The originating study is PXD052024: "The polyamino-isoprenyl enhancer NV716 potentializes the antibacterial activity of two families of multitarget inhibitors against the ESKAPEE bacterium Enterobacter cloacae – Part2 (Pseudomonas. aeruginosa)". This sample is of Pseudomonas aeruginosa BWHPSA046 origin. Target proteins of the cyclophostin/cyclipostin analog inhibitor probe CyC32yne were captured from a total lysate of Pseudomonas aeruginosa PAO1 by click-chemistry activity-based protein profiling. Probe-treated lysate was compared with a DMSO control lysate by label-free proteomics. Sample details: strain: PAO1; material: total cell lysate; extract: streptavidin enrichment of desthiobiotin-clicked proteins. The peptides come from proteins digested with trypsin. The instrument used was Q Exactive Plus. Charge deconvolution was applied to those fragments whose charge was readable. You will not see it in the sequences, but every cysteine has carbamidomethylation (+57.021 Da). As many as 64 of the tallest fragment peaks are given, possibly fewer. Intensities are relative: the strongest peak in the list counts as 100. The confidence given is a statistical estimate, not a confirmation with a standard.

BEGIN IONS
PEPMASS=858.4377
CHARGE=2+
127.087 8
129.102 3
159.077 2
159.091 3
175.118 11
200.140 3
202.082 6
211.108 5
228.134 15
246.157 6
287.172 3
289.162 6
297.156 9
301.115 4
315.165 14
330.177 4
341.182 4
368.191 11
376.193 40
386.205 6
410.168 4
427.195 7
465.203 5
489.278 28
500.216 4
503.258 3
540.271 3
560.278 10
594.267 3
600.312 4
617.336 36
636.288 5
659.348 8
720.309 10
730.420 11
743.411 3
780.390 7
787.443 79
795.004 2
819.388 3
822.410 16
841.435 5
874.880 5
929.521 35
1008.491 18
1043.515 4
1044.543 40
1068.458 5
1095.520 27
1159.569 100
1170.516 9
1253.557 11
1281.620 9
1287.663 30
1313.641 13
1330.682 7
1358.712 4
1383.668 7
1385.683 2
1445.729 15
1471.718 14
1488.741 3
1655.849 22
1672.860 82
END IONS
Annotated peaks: 175.118: y1, 289.162: y2, 376.193: y3, 489.278: y4, 617.336: y5, 730.420: y6, 787.443: y7, 929.521: y9, 1044.543: y10, 1159.569: y11, 1330.682: y12, 1488.741: y14, 228.134: b2, 315.165: b3, 386.205: b4, 600.312: y5-NH3, 1313.641: y12-NH3, 1471.718: y14-NH3, 211.108: b2-NH3, 297.156: b3-H2O, 368.191: b4-H2O, 200.140: a2, 287.172: a3, 159.077: SA internal, 202.082: NS internal, 330.177: SAK(carb) internal
Candidates, best first:
1. INSAK(carb)DDAAGLQISNR, probability 90%
Modified residues: carbamylation on K5
Chemical formula: C69H118N24O27
Intensity explained: 57%
Species: Pseudomonas aeruginosa
Neutral mass: 1714.861 Da